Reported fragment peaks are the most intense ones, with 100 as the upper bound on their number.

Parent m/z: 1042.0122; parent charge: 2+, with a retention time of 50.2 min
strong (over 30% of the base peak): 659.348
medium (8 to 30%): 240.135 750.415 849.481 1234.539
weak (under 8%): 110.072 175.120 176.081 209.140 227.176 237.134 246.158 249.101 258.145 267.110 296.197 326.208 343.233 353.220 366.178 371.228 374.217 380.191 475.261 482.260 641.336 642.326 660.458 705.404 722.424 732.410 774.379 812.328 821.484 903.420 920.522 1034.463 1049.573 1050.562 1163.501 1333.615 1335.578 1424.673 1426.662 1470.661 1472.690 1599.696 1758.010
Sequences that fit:
- GSILLEHVAEMEDPSTGAAR: high, 99%
Calculated monoisotopic mass: 2082.0052 Da
Precursor mass error: +2.2 ppm
Matched intensity: 93%
Backbone bonds with an ion: 15 of 19
From protein: Hexokinase-3 (HK3, P52790)
Taxon: Homo sapiens
Neutral mass: 2082.010 Da
Order not shown by the fragments: G1-I3, P14-S15, G17-A18
Peak assignments:
y1 +R: 175.120
y2 +A: 246.158
y4 +GA: 374.217
y5 +T: 475.261
y7 +PS: 659.348
y8 +D: 774.379
y9 +E: 903.420
y10 +M: 1034.463
y11 +E: 1163.501
y12 +A: 1234.539
y13 +V: 1333.615
y14 +H: 1470.661
y15 +E: 1599.696
b3 +GSI: 258.145
b4 +L: 371.228
b7 +LEH: 750.415
b8 +V: 849.481
b9 +A: 920.522
b10 +E: 1049.573
b13 +MED: 1424.673
y7-H2O: 641.336
y7-NH3: 642.326
b3-H2O: 240.135
b4-H2O: 353.220
b7-H2O: 732.410
a4: 343.233
a7: 722.424
a8: 821.484
int. HV-CO: 209.140
int. IL: 227.176
int. HV: 237.134
int. EH-H2O: 249.101
int. EH: 267.110
int. EHV: 366.178
int. LEH: 380.191
immonium H: 110.072

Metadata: The sample was taken from Homo sapiens. Ion dissociation was performed by HCD.